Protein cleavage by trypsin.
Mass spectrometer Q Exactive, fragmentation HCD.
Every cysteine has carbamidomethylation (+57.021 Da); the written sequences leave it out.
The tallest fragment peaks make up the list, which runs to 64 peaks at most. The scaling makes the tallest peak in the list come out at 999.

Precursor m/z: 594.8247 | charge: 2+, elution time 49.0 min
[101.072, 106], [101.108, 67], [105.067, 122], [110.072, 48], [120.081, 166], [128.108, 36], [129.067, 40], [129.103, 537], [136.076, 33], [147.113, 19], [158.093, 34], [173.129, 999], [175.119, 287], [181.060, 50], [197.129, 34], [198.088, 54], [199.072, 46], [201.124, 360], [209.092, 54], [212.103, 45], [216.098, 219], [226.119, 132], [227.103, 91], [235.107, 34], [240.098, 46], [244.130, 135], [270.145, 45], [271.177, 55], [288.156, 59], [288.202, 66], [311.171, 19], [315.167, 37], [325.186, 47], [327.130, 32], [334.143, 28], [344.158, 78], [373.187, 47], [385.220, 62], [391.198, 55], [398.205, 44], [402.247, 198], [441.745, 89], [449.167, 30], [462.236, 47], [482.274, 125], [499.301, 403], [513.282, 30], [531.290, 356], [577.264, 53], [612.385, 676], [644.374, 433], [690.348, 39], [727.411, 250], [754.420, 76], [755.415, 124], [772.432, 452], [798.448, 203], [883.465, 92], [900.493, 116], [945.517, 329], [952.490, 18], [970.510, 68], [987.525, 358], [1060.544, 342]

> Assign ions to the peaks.
y5 (612.385) | y4 (499.301) | y9 (1060.544) | y8 (945.517) | y1 (175.119) | y6 (727.411) | y7 (798.448) | y3 (402.247) | imm F (120.081) | b2 (244.130) | b2-H2O (226.119) | y4-NH3 (482.274) | b2-NH3 (227.103) | a1 (101.108) | y2 (288.202) | y3-NH3 (385.220) | b3 (391.198) | y2-NH3 (271.177) | b5 (577.264) | b4 (462.236) | internal IPN (325.186) | b3-H2O (373.187) | internal PN (212.103) | b6 (690.348) | y1-NH3 (158.093) | internal DFAD (449.167) | internal DFA (334.143)

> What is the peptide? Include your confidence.
KDFADIPNLR (very strong, 99%)

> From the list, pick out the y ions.
y1, y2, y3, y4, y5, y6, y7, y8 and y9.